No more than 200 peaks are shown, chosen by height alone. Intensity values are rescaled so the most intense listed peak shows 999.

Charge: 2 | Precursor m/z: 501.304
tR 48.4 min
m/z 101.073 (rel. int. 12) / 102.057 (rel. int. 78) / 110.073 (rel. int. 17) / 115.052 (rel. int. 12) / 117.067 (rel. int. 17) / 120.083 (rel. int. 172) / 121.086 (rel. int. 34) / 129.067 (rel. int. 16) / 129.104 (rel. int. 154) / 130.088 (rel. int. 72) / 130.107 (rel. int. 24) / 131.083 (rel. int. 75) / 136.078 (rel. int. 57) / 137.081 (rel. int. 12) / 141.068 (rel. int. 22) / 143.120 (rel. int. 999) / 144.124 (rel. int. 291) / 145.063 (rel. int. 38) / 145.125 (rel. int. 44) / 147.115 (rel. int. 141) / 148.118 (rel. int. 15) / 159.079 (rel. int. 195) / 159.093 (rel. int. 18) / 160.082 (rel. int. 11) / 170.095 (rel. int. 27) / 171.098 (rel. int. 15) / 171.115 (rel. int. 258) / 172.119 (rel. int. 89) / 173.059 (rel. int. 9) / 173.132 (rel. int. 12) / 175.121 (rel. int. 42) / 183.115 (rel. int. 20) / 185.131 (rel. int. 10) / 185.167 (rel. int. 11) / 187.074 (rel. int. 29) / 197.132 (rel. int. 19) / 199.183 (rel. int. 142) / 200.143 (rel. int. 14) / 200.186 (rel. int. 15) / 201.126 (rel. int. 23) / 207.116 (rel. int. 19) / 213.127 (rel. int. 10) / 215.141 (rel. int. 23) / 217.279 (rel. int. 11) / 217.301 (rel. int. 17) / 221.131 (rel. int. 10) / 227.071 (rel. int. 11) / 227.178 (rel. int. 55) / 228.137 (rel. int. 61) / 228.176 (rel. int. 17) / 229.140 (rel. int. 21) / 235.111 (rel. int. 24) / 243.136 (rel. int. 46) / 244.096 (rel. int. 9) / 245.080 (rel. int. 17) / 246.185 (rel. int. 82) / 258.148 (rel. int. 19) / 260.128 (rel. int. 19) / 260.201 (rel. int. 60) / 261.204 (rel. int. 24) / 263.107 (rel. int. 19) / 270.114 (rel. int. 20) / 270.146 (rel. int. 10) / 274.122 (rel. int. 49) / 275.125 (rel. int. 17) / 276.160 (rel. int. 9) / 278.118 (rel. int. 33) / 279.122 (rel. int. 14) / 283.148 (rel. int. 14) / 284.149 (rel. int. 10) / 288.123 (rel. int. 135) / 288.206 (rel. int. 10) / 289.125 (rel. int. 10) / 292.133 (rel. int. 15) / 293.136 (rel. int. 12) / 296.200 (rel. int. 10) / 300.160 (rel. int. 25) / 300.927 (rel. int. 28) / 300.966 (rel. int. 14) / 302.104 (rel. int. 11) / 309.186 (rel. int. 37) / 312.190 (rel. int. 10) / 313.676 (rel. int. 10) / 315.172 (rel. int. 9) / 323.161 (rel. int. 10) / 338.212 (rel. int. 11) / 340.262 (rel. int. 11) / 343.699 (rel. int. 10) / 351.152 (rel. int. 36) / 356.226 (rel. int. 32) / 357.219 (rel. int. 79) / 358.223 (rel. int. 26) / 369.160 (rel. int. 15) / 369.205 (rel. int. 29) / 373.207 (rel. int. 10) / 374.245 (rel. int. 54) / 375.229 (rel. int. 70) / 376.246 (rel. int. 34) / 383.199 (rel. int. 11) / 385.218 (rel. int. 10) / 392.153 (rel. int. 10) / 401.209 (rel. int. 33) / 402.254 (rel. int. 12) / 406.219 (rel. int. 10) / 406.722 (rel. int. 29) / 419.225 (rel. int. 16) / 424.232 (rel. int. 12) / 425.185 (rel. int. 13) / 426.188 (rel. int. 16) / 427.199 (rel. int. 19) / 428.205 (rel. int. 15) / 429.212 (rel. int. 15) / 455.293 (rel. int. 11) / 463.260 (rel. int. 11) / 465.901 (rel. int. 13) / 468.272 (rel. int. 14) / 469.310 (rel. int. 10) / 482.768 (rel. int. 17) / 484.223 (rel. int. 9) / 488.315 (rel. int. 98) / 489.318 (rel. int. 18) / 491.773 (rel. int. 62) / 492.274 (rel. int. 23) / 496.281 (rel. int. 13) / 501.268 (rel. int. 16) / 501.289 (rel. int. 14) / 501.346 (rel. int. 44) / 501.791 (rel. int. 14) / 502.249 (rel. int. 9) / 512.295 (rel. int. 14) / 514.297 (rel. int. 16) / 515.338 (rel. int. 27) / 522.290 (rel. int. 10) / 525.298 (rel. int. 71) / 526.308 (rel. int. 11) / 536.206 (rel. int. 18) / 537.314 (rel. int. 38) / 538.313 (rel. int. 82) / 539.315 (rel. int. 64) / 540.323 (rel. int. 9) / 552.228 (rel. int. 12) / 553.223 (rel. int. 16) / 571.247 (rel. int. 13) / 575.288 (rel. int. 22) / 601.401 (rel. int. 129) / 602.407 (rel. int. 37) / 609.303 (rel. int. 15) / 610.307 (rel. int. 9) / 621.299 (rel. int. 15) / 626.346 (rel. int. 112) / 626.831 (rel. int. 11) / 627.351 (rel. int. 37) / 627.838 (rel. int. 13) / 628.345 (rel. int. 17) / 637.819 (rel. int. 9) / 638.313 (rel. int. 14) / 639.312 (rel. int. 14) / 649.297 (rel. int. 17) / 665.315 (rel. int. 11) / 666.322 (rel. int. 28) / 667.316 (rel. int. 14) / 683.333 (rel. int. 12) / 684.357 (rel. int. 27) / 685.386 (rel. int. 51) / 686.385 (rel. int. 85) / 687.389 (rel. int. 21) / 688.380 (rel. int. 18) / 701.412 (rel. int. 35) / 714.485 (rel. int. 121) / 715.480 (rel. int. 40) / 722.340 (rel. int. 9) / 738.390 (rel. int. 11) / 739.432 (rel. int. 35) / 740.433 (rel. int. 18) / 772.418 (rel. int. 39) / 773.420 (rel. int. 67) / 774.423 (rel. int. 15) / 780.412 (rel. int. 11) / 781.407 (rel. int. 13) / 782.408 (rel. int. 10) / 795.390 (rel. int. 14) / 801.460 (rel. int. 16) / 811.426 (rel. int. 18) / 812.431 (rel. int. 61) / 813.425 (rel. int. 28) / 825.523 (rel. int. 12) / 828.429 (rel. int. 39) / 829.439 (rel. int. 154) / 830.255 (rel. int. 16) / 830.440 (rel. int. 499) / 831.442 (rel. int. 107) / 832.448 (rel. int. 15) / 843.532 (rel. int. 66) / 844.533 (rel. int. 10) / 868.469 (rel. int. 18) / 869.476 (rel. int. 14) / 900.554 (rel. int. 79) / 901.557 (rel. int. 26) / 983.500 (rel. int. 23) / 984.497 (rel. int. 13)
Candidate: TGELLIEVK
Assignment confidence: 0.99
Other contenders: none
Mods: none | Monoisotopic mass: 1000.5805 Da | Bond coverage: 8 of 8 | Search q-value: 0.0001 | Protein match: NAD(P)H-quinone oxidoreductase (RAK27_10865, A0AAW9K3Q0) | Location: 27-35 | Taxon: Carnobacterium maltaromaticum | Measured neutral mass: 1000.593 Da
What each peak is: b2 at 159.079, y1-H2O at 129.104, y1 at 147.115, b3 at 288.123, y5 at 601.401, y6 at 714.485, y4 at 488.315, y2 at 246.185, y8 at 900.554, y3-H2O at 357.219, immonium E at 102.057, a2 at 131.083, y1-NH3 at 130.088, y3 at 375.229, y7 at 843.532, y5 13C at 602.407, b4 at 401.209, internal ELL at 356.226, y8 13C at 901.557, y3-H2O 13C at 358.223, internal GEL at 300.160, y1-H2O 13C at 130.107, b2-H2O at 141.068, b3-H2O at 270.114, a3 at 260.128, y4 13C at 489.318, y2-H2O at 228.176, b5 at 514.297, y1 13C at 148.118, b5-H2O at 496.281, y7-H2O at 825.523, internal ELL-H2O at 338.212, internal LLI at 340.262, b2 13C at 160.082, b4-H2O at 383.199, internal LIEV at 455.293, y7 13C at 844.533, internal ELLI at 469.310, b3 13C at 289.125
Probably mixed in: IIGSFDEITGVGHR, charge 3, m/z 500.94; its peaks: y1 at 175.121, b2 at 227.178, y3 at 369.205, y4 at 468.272, y5 at 525.298, y6 at 626.346, y7 at 739.432, y9 at 983.500

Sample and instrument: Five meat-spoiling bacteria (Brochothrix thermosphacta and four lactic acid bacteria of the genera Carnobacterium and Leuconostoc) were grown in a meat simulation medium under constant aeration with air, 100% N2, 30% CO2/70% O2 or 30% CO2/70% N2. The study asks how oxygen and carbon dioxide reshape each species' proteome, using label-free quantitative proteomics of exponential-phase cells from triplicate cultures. Proteins were digested with trypsin. MS2 spectra: HCD, acquired on Q Exactive HF-X.